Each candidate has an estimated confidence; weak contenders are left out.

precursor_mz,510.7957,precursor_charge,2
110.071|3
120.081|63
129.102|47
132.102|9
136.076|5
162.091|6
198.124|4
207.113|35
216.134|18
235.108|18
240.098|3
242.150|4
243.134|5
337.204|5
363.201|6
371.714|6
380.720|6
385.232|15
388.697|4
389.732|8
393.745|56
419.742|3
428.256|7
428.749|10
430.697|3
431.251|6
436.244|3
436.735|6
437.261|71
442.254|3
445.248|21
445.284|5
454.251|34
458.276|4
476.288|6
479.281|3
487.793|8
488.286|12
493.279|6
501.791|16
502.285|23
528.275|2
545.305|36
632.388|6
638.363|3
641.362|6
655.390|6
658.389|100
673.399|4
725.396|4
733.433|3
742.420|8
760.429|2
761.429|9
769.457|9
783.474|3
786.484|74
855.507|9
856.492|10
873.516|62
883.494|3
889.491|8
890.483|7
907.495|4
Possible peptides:
1) FSKLREQL (secure, 99%)
Mods: none; Error: +0.5 ppm; Explained intensity: 77%; Backbone bonds with an ion: 7 of 7; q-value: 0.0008; Organism: Homo sapiens; Neutral mass: 1019.577 Da; Order not fixed by the main ion series: none
Assignments:
120.081 → Imm-F
132.102 → y1
198.124 → int SK-H2O
207.113 → a2
216.134 → int SK
235.108 → b2
242.150 → y2-H2O
243.134 → y2-NH3
363.201 → b3
385.232 → y6-NH3(2+)
393.745 → y6(2+)
428.256 → y7-H2O(2+)
428.749 → y7-NH3(2+)
436.244 → b7-H2O(2+)
436.735 → b7-NH3(2+)
437.261 → y7(2+)
445.248 → b7(2+)
458.276 → b4-H2O
476.288 → b4
501.791 → parent-H2O(2+)
502.285 → parent-NH3(2+)
528.275 → y4-NH3
545.305 → y4
632.388 → b5
641.362 → y5-NH3
658.389 → y5
733.433 → a6
761.429 → b6
769.457 → y6-NH3
786.484 → y6
855.507 → y7-H2O
856.492 → y7-NH3
873.516 → y7
889.491 → b7

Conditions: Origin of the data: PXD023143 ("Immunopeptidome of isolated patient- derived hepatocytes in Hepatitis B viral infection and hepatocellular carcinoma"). Sample from Homo sapiens. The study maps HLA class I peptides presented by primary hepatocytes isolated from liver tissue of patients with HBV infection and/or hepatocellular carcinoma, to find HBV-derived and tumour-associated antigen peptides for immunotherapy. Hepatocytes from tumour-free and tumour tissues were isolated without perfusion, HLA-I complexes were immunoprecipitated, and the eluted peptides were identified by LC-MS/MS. Sample conditions: extract: HLA-I bound peptides (immunoprecipitation). Keep in mind that nobody digested this sample with a protease before measuring it. MS/MS on Orbitrap Fusion Lumos, fragmentation by HCD.